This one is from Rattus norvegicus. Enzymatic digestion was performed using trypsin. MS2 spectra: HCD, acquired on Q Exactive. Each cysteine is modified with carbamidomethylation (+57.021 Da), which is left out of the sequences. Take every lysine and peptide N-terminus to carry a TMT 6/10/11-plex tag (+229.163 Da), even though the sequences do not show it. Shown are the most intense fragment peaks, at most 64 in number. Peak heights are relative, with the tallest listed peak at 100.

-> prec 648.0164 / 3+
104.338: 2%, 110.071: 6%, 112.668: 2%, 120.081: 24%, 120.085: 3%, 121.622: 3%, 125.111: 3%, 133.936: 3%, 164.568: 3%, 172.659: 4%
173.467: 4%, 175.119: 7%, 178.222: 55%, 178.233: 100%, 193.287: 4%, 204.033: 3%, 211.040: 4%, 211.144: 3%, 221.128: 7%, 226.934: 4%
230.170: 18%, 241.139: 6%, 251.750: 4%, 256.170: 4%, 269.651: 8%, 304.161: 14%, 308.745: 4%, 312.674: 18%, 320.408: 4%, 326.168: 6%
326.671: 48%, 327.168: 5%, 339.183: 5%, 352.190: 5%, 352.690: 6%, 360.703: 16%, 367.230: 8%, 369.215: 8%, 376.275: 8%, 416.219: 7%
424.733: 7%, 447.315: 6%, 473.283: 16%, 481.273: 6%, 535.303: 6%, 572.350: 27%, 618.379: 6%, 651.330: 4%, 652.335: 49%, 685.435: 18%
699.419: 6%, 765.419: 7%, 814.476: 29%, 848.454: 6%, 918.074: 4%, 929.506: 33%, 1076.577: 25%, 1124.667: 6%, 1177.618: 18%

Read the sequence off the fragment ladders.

Converting the precursor at m/z 648.0164 (3+) to neutral mass gives 1941.027 Da.

Stepping through the y ions from the C-terminus, beginning from water plus a proton (19.018):
y1 175.119: +156.101 = R
y ion 473.283: +298.164 = a gap (residues unknown)
y ion 572.350: +99.067 = V
y ion 685.435: +113.085 = L/I
y ion 814.476: +129.041 = E
y ion 929.506: +115.030 = D
y ion 1076.577: +147.071 = F
y ion 1177.618: +101.041 = T
Taking the last y ion from MH+ leaves 764.42 = a gap (residues unknown)

b ions read from the N-terminal end; the starting point is a proton (1.007):
b1 367.230: +366.223 = H with the terminal +229.16
b2 481.273: +114.043 = N
b4 652.335: +171.062 = a gap, perhaps G + N
b5 765.419: +113.084 = L/I

Sequence with mass gaps: HN[171.062]LTFDELV[298.164]R. Leu and Ile weigh the same, so both are written L.

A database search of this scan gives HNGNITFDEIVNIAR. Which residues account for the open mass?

- GN: calculated 171.064, observed 171.062
- NIA: calculated 298.164, observed 298.164
Total: 1941.027 Da calculated, 1941.027 Da from the precursor.

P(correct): 0.99
Peak annotations: imm(H) (110.071); imm(F) (120.081); y1 (175.119); whole tag (230.170); b2^2 (241.139); b3^2 (269.651); b4^2 (326.671); b1 (367.230); b6-H2O^2 (424.733); y4 (473.283); b2 (481.273); y5 (572.350); b4 (652.335); y6 (685.435); b5 (765.419); y7 (814.476); b6-H2O (848.454); y8 (929.506); y9 (1076.577); y10 (1177.618)